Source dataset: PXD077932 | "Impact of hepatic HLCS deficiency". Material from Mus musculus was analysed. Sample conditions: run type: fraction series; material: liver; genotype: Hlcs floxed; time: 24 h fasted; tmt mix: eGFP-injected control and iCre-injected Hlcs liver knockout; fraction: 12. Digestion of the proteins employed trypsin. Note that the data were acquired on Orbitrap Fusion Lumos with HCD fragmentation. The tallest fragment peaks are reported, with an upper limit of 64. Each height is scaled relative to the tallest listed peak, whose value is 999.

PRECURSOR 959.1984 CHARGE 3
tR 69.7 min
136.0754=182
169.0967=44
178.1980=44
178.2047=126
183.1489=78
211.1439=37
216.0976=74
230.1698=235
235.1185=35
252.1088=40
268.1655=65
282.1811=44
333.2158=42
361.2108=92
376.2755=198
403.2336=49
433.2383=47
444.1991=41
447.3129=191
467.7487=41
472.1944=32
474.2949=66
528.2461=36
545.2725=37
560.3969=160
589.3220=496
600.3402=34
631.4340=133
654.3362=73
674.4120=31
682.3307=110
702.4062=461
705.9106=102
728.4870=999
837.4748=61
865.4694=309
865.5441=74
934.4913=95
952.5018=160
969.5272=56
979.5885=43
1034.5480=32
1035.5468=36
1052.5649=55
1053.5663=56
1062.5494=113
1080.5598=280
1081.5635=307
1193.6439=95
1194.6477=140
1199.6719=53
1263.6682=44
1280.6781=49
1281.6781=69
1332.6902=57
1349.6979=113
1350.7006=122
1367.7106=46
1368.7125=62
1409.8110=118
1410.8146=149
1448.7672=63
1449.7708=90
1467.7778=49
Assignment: (+229.16)-MLDLYSQISSVPIGYNHPALAK(+229.16)
Match confidence: 99%
PTMs: a TMT 6/10/11-plex tag on the N-terminus and a TMT 6/10/11-plex tag on K22
Error: +0.5 ppm
Explained intensity: 87%
Cleavages seen: 19 of 21
Neutral mass: 2874.573 Da
Order taken from the database: P12-I13, G14-Y15
Fragment annotation:
- 376.2755: y1
- 447.3129: y2
- 560.3969: y3
- 631.4340: y4
- 728.4870: y5
- 865.5441: y6
- 979.5885: y7
- 1199.6719: y9
- 600.3402: y9^2
- 1409.8110: y11
- 361.2108: b1
- 474.2949: b2
- 589.3220: b3
- 702.4062: b4
- 865.4694: b5
- 952.5018: b6
- 1080.5598: b7
- 1193.6439: b8
- 1280.6781: b9
- 1367.7106: b10
- 934.4913: b6-18
- 1062.5494: b7-18
- 1349.6979: b10-18
- 1448.7672: b11-18
- 333.2158: a1
- 674.4120: a4
- 837.4748: a5
- 1052.5649: a7
- 169.0967: int(PA)
- 183.1489: int(PI-28)
- 211.1439: int(PI)
- 216.0976: int(SQ)
- 235.1185: int(HP)
- 252.1088: int(NH)
- 268.1655: int(PIG)
- 282.1811: int(PAL)
- 472.1944: int(GYNH)
- 545.2725: int(PIGYN)
- 682.3307: int(PIGYNH)
- 136.0754: imm. Y
- 230.1698: tag ion
- 1053.5663: a7 iso1
- 1081.5635: b7 iso1
- 1281.6781: b9 iso1
- 1350.7006: b10-18 iso1
- 1368.7125: b10 iso1
- 1410.8146: y11 iso1
- 1449.7708: b11-18 iso1